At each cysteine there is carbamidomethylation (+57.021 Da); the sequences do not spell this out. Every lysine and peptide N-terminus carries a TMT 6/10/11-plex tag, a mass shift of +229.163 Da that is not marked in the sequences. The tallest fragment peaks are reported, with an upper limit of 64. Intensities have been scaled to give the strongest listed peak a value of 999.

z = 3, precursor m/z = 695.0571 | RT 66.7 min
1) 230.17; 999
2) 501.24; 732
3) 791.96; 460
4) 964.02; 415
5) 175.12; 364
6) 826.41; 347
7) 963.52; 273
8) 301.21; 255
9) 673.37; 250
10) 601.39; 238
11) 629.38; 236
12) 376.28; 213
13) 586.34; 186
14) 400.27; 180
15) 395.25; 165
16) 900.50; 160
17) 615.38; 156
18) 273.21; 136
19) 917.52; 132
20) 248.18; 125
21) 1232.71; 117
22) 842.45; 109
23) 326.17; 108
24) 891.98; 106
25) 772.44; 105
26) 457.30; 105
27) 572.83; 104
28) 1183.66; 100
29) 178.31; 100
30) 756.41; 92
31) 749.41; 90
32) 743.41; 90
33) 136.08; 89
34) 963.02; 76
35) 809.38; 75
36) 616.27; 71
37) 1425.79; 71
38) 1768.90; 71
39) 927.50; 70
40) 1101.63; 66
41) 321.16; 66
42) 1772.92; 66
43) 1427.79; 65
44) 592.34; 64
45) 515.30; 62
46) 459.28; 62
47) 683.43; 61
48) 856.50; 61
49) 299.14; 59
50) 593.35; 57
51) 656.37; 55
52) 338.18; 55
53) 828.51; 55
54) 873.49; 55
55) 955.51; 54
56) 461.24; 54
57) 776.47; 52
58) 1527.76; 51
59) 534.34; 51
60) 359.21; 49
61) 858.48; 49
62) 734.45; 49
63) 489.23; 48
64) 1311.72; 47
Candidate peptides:
1. AVGESVQKPLDYYR | 99%
Elemental formula: C89[13C]8H153N21[15N]2O27 | Monoisotopic mass: 2082.1515 Da | Bonds covered: 12 of 13 | Organism: Mus musculus | Precursor neutral mass: 2082.149 Da | Order taken from the database: P9-L10
Interpreted peaks: 175.12: y1 +R, 338.18: y2 +Y, 501.24: y3 +Y, 616.27: y4 +D, 826.41: y6 +PL, 1183.66: y7 +K, 592.34: y7++, 1311.72: y8 +Q, 656.37: y8++, 749.41: y10++ +SV, 842.45: y12++ +GE, 891.98: y13++ +V, 301.21: b1 +A, 400.27: b2 +V, 457.30: b3 +G, 586.34: b4 +E, 673.37: b5 +S, 772.44: b6 +V, 900.50: b7 +Q, 629.38: b8++ +K, 734.45: b10++ +PL, 791.96: b11++ +D, 873.49: b12++ +Y, 321.16: y2-NH3, 809.38: y6-NH3, 273.21: a1, 326.17: internal PLD, 489.23: internal PLDY, 683.43: internal KPLD, 136.08: Y immonium, 230.17: intact tag

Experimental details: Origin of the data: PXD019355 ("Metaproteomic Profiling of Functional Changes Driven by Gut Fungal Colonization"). Sample: Mus musculus. Conditions of this sample: material: jejunal tissue. Protein digestion was performed with trypsin. Peptides were fragmented with HCD and the spectra were recorded on Orbitrap Fusion Lumos.